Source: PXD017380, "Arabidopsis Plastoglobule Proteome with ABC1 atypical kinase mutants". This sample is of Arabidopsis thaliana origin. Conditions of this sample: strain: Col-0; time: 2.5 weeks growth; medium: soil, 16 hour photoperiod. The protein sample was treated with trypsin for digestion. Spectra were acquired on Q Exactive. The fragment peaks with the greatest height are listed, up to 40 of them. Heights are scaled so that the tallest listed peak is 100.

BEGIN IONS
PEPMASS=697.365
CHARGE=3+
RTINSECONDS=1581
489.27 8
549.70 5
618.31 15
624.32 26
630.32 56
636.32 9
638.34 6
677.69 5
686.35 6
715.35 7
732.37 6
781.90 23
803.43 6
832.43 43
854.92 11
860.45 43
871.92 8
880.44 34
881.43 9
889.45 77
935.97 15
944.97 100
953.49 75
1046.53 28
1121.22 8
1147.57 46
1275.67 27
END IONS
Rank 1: ALQNTC(pam)LKTWGGKEENVK
Probability: 75%
Ion assignments: 944.97 y16-NH3++; 889.45 y15++; 953.49 y16++; 1147.57 y10; 832.43 y14++; 860.45 y8; 880.44 y15-H2O++; 1046.53 y9; 1275.67 y11; 781.90 y13++; 618.31 y5; 489.27 y4; 803.43 y7; 638.34 y11++